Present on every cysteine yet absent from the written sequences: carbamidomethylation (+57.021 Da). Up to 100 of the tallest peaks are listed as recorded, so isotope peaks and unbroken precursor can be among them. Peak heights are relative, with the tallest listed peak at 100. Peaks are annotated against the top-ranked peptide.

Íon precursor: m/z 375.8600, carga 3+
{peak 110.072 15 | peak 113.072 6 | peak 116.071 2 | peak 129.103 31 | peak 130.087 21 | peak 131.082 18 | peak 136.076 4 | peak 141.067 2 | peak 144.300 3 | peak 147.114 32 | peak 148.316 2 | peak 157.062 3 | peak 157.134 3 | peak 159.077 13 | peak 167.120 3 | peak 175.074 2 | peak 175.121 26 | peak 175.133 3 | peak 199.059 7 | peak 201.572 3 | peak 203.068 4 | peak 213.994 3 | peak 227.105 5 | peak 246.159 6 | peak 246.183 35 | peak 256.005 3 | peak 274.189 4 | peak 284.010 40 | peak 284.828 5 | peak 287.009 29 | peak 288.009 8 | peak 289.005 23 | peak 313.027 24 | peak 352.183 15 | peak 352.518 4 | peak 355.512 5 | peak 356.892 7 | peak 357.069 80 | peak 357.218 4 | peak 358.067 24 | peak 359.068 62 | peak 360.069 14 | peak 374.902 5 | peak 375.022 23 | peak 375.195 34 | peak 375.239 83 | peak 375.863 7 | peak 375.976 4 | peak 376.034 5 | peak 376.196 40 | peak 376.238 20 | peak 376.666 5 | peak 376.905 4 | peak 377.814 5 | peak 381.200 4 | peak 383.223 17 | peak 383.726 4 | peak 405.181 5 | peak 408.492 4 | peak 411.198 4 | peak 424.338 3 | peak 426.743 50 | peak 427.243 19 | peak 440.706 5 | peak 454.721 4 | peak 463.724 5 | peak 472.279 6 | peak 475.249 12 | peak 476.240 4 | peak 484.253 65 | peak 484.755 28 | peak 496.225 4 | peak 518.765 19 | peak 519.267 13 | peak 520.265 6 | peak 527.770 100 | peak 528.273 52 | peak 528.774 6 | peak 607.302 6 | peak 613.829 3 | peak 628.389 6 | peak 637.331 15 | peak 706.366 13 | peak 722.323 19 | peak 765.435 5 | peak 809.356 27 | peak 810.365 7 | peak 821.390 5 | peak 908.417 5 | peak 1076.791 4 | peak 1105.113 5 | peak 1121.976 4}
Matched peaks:
147.114  y1 +K
246.183  y2 +V
472.279  y4 +PE
628.389  y5 +R
765.435  y6 +H
383.223  y6^2+
426.743  y7^2+ +S
284.828  y7^3+
484.253  y8^2+ +D
527.770  y9^2+ +S
352.183  y9^3+
159.077  b2 +AS
440.706  b8^2+
129.103  y1-H2O
130.087  y1-NH3
357.218  y3-H2O
475.249  y8-H2O^2+
518.765  y9-H2O^2+
141.067  b2-H2O
131.082  a2
375.863  p^3+
175.074  SD-CO internal
203.068  SD internal
227.105  PE internal
381.200  SHR internal
520.265  HRPE internal
110.072  imm(H)
352.518  y9^3+ 13C
383.726  y6^2+ 13C
427.243  y7^2+ 13C
484.755  y8^2+ 13C
519.267  y9-H2O^2+ 13C
528.273  y9^2+ 13C
528.774  y9^2+ 13C2
Leading candidate: ASDSHRPEVK
How sure: 99%
Mods: none
Theoretical neutral mass: 1124.5574 Da
Precursor mass error: +0.7 ppm
Share of listed intensity explained: 45%
Protein's organism: Homo sapiens
Order not fixed by the main ion series: P7-E8

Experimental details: Sample origin: Homo sapiens. The peptide ions were fragmented by HCD.